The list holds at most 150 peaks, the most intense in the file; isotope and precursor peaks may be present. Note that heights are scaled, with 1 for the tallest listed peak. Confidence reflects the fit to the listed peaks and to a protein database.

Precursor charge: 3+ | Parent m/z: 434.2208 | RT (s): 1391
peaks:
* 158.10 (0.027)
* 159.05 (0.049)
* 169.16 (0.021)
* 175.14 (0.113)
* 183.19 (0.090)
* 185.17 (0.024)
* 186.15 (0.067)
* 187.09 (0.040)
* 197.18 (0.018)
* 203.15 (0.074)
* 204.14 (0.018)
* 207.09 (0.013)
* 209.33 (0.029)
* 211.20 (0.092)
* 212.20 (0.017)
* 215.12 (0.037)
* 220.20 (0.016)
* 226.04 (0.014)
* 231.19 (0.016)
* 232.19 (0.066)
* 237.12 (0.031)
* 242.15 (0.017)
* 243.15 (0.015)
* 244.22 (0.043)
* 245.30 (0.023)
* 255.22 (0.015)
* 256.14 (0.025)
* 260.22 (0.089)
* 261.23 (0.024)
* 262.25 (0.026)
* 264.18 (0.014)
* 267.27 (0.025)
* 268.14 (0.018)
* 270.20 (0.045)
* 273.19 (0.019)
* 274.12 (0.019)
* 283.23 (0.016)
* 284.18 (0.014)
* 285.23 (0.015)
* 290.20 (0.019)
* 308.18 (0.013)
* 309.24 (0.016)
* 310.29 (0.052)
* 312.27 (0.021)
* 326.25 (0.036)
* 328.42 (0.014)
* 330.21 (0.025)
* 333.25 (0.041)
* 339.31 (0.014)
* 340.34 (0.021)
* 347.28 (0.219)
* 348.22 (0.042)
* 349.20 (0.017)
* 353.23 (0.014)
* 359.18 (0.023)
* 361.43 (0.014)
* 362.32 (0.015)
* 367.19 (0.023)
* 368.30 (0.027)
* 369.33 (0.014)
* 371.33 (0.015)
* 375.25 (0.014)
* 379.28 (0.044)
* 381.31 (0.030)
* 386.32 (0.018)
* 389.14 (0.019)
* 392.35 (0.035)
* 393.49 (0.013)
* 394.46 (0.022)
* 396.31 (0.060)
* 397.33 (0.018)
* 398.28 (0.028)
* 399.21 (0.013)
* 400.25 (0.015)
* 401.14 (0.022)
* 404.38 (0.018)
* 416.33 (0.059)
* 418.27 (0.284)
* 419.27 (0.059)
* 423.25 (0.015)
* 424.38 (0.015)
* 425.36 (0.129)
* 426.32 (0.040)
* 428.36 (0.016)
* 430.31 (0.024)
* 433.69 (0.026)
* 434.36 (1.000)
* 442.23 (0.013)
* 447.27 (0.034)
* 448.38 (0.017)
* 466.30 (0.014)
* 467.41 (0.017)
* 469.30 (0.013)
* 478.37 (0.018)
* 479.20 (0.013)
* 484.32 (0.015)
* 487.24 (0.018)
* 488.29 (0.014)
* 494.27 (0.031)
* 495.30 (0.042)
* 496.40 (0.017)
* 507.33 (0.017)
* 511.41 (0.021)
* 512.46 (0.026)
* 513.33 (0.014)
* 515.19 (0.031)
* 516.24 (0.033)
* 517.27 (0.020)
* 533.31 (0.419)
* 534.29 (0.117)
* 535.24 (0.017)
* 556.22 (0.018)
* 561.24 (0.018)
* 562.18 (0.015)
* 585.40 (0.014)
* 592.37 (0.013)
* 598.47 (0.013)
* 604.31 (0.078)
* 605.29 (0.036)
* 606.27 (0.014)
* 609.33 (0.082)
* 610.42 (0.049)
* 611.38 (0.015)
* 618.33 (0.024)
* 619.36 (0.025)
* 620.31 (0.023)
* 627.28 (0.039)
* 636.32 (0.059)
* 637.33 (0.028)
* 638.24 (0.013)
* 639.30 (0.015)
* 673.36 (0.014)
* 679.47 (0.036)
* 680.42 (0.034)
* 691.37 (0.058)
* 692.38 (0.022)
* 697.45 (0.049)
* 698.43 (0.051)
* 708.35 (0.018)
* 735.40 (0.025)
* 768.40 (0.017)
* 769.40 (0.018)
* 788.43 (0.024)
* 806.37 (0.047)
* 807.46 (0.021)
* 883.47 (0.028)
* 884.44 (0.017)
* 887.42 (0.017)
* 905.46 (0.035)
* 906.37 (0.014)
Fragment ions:
* 533.31 = y5
* 418.27 = y4
* 347.28 = y3
* 534.29 = y5 isotope
* 175.14 = y1
* 604.31 = y6
* 186.15 = b2
* 396.31 = b4
* 419.27 = y4 isotope
* 691.37 = y7
* 697.45 = b7
* 806.37 = y8
* 379.28 = b4-NH3
* 495.30 = b5
* 605.29 = y6 isotope
* 679.47 = b7-H2O
* 905.46 = y9
* 883.47 = b9
* 692.38 = y7 isotope
* 807.46 = y8 isotope
* 290.20 = y2
* 397.33 = b4 isotope
* 884.44 = b9 isotope
* 496.40 = b5 isotope
* 283.23 = b3
* 906.37 = y9 isotope
Ranked matches:
  GKPIVN(+0.98)SADAGDR: 95%
Elemental formula: C53H89N17O21
Precursor mass error: -1.0 ppm
Bonds covered: 11 of 12
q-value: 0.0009
Measured neutral mass: 1299.641 Da

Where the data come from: The digesting enzyme was trypsin. Acquisition: HCD on Orbitrap Fusion Lumos. Fragment tolerance: 0.5 m/z.